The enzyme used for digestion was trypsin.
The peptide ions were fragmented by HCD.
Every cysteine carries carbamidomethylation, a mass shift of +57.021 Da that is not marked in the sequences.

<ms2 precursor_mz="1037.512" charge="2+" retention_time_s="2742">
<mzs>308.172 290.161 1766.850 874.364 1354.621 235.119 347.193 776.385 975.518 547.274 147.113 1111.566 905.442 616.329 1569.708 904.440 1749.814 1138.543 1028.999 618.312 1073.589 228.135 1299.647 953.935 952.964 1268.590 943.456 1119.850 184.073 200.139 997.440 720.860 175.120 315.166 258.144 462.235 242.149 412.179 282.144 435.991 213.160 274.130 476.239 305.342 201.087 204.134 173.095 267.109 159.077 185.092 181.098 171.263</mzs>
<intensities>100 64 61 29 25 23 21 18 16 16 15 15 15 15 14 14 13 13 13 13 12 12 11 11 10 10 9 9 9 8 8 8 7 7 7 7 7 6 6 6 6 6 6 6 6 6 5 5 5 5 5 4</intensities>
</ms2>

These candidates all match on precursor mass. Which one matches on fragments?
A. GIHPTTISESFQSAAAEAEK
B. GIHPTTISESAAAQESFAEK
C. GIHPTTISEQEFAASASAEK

(A)
b and y ion matches: 11 for A, 6 for B and 6 for C.

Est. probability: 99%
Annotation:
y1 147.113
internal SA 159.077
internal AE-CO 173.095
internal AE 201.087
internal HP 235.119
y2-H2O 258.144
b3-H2O 290.161
b3 308.172
y3 347.193
y4 476.239
y5 547.274
y6 618.312
y8 776.385
y9 904.440
y9 iso1 905.442
y18-H2O++ 943.456
precursor-NH3++ 1028.999
y11 1138.543
y13 1354.621
y17-NH3 1749.814
y17 1766.850